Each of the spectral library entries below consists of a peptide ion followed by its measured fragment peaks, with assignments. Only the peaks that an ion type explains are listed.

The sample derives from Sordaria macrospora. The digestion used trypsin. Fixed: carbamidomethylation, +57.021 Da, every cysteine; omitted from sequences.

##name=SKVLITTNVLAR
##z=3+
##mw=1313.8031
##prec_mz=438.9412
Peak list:
1) peak 175.119 I=497 [y1]
2) peak 185.165 I=184 [internal-VL-CO]
3) peak 213.159 I=162 [internal-VL]
4) peak 216.098 I=89 [internal-TN]
5) peak 246.156 I=419 [y2]
6) peak 315.165 I=123 [internal-TNV]
7) peak 315.202 I=71 [b3]
8) peak 359.240 I=999 [y3]
9) peak 398.239 I=93 [internal-NVLA]
10) peak 428.286 I=350 [b4]
11) peak 458.307 I=461 [y4]
12) peak 541.371 I=254 [b5]
13) peak 555.326 I=109 [y5-NH3]
14) peak 572.350 I=787 [y5]
15) peak 656.370 I=177 [y6-NH3]
16) peak 673.398 I=245 [y6]
17) peak 757.419 I=100 [y7-NH3]
18) peak 774.444 I=143 [y7]
19) peak 857.504 I=86 [b8]
Posterior probability: 95%